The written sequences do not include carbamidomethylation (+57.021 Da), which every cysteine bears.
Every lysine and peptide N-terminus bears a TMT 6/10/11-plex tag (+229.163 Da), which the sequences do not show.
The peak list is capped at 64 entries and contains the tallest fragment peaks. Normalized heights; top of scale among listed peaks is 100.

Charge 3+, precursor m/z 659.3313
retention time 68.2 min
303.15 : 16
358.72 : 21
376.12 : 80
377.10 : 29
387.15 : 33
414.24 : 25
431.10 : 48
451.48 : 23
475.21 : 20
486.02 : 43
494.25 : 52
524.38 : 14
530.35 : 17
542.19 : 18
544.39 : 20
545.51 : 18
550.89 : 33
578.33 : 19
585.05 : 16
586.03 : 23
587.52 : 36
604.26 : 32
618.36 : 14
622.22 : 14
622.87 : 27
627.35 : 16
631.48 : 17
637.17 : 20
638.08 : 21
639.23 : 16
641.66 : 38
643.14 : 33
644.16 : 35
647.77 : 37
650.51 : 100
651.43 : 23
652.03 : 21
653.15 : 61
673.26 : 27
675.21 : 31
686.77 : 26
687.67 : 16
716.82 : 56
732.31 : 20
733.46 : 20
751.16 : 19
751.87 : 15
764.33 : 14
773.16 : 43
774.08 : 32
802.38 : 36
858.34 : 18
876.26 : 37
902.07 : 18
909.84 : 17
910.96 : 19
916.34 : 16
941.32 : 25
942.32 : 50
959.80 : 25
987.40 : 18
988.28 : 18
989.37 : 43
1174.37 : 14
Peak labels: y2 +QR at 303.15, y3 +Q at 431.10, y5 +EI at 673.26, y6 +E at 802.38, y8 +GQ at 987.40, y8++ at 494.25, y9++ +I at 550.89, b6 at 876.26, b7 +I at 989.37, b9 +GQ at 1174.37, b9++ at 587.52, b12++ +EEI at 773.16, b6-H2O at 858.34, b12-H2O++ at 764.33, b11++ or y12++ at 716.82, p-H2O+++ at 653.15
Proposed sequence: LSDDN(deam)TIGQEEIQQR [80%] / another sequence or form [20%]

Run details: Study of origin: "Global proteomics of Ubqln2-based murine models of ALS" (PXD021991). Species in the dataset: Homo sapiens and Mus musculus. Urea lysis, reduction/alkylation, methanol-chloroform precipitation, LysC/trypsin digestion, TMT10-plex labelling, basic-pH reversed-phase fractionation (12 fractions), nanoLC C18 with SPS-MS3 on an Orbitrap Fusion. The proteins had been digested by trypsin. MS/MS fragmentation: CID. The fragment scans are low resolution (about ±0.5 m/z).